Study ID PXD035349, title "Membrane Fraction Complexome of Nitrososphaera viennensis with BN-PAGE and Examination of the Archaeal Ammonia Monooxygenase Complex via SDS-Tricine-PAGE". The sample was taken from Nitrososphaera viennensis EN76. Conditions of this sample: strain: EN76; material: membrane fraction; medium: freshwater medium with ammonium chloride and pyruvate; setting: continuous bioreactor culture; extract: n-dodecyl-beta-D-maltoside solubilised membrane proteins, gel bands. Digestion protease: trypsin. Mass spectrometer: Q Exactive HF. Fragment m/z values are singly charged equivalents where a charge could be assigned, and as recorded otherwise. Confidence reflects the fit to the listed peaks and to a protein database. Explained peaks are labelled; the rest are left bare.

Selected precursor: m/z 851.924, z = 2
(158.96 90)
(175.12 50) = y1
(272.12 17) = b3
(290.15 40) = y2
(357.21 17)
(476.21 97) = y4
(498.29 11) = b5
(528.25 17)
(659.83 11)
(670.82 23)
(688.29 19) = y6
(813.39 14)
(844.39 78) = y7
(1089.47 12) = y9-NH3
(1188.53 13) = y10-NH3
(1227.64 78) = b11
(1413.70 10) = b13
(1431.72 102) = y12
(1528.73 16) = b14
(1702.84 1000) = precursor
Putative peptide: VGDIIVFDRPDGEDR
Reliability: 0.99
Monoisotopic mass: 1701.8322 Da | Cleavages seen: 7 of 14 | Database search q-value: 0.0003 | Protein match: Putative signal peptidase I (NVIE_017480, A0A060HR70) | Observed mass: 1701.833 Da | Stretches of unproven order: V1-D3, V6-D8, P10-D11, G12-E13